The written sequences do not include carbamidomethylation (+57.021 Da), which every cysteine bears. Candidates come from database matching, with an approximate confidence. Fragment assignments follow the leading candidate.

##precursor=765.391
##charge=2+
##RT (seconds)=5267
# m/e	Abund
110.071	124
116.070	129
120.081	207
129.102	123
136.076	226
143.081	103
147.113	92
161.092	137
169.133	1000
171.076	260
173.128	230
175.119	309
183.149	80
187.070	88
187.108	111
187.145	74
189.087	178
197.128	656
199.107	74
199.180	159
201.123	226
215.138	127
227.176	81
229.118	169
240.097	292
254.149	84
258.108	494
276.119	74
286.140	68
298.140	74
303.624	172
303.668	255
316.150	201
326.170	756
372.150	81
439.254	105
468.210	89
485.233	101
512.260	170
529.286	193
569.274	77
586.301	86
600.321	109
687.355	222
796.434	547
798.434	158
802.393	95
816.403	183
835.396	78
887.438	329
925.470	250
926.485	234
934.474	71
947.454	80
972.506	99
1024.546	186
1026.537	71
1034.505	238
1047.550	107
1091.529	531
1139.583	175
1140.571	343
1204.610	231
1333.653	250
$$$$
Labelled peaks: 175.119 y1 +R, 529.286 y4 +PAW, 600.321 y5 +A, 687.355 y6 +S, 816.403 y7 +E, 887.438 y8 +A, 1034.505 y9 +F, 1091.529 y10 +G, 1204.610 y11 +L, 1333.653 y12 +E, 197.128 b2 +PV, 326.170 b3 +E, 439.254 b4 +L, 512.260 y4-NH3, 169.133 a2, 201.123 internal-VE-CO, 229.118 internal-VE, 120.081 immonium F
Peptide matches:
  PVELGFAESAPAWR (very high, 99%)
Monoisotopic mass: 1528.7674 Da
Backbone bonds with an ion: 10 of 13
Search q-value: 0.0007
Observed mass: 1528.767 Da
Order not shown by the fragments: P1-V2, P11-W13

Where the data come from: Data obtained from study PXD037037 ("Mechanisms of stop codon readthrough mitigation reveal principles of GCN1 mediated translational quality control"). Organisms in this study: Caenorhabditis elegans and Homo sapiens. The proteins were cleaved with trypsin. Spectra from Q Exactive HF, fragmentation method HCD.